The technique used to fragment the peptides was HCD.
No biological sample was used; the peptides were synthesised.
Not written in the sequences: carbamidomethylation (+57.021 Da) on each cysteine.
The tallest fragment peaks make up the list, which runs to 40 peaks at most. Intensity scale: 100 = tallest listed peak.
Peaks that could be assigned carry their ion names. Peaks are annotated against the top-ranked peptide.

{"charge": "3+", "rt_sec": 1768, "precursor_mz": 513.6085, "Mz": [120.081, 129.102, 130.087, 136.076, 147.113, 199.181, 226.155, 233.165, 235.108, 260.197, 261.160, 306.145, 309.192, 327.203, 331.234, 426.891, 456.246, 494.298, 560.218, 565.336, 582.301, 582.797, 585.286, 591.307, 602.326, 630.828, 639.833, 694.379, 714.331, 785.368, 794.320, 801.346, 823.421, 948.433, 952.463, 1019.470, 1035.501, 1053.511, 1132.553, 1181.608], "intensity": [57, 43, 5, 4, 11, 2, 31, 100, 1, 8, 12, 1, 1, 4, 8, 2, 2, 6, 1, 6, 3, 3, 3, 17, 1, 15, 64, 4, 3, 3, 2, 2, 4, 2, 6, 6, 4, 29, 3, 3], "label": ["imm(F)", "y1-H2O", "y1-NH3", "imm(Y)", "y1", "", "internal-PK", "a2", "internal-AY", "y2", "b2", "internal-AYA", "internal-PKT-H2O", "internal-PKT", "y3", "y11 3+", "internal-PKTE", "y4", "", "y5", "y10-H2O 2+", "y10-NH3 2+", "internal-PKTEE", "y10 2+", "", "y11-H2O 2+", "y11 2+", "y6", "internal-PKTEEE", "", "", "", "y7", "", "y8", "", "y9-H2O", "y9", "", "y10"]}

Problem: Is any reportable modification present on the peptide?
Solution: No reportable modification.

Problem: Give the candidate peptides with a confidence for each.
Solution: FIPKTEEEAYALK [99%]